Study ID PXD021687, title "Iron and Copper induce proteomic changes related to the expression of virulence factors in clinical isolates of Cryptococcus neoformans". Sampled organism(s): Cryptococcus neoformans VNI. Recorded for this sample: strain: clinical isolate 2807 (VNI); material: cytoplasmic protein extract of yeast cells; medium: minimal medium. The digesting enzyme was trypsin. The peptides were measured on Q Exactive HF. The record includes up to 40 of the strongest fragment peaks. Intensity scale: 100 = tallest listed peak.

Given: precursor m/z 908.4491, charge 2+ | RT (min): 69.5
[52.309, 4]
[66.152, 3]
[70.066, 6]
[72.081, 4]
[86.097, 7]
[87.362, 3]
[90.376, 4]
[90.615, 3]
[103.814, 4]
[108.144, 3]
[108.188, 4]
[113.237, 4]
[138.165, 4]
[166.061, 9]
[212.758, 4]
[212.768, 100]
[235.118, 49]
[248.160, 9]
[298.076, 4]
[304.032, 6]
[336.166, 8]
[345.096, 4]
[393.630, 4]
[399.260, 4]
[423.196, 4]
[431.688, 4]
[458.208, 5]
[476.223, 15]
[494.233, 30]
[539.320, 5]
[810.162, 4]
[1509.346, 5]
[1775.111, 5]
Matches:
1. PHTSAPPVLYQFDDTK, probability 0.90
PTMs: none
Formula: C83H122N20O26
Theoretical neutral mass: 1814.8839 Da
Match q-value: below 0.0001
Neutral mass: 1814.884 Da
Identified fragments: 70.07 (Imm-P); 72.08 (Imm-V); 86.10 (Imm-L/I); 235.12 (b2); 248.16 (y2); 336.17 (b3); 423.20 (b4); 476.22 (b5-H2O); 494.23 (b5)